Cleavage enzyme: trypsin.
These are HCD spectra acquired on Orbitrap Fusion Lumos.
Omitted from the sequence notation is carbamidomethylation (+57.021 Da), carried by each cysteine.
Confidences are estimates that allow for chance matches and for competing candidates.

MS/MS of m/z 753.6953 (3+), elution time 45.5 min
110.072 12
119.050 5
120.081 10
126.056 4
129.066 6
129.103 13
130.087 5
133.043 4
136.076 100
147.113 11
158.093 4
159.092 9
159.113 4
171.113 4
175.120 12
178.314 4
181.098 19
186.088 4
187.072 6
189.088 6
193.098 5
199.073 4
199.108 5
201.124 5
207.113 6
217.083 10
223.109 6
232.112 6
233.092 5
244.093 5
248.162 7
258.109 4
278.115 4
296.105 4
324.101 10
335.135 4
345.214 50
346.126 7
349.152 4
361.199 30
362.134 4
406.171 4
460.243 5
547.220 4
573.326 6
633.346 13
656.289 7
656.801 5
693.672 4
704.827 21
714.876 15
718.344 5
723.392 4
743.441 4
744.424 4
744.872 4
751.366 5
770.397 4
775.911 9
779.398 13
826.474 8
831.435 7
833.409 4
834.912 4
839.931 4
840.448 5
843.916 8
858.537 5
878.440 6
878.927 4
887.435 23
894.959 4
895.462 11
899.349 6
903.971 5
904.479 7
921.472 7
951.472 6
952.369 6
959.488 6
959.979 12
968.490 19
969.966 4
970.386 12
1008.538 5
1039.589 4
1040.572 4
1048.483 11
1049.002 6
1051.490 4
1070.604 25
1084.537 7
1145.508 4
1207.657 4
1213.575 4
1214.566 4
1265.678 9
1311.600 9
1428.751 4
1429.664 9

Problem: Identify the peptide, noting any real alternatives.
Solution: YCEQQTQNHPN(+0.98)ASLLLWR (95%)

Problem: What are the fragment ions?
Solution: Imm-Y = 136.076, y2 = 361.199, y9 = 1070.604, y16 2+ = 968.490, Imm-H = 110.072, y1 = 175.120, y16-NH3 2+ = 959.979, y15-NH3 2+ = 895.462, b2 = 324.101, y13 2+ = 775.911, Imm-W = 159.092, y14-NH3 2+ = 831.435, y15 2+ isotope = 904.479, y16-H2O 2+ = 959.488, y15 2+ = 903.971, y14 2+ = 839.931, y1-NH3 = 158.093, a2 = 296.105, y15-H2O 2+ = 894.959, y10 = 1207.657, Imm-C(cam) = 133.043

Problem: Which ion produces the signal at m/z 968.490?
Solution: At m/z 968.490: y16 2+, corresponding to the last 16 residues (EQQTQNHPNASLLLWR), charge 2+.

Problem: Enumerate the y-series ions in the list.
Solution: y1, y2, y9, y10, y13, y14, y15 and y16.

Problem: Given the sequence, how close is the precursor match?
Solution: The deviation from the calculated m/z of 753.6919 is +4.5 ppm.

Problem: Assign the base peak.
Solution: m/z 136.076 corresponds to Imm-Y, i.e. the immonium ion of tyrosine.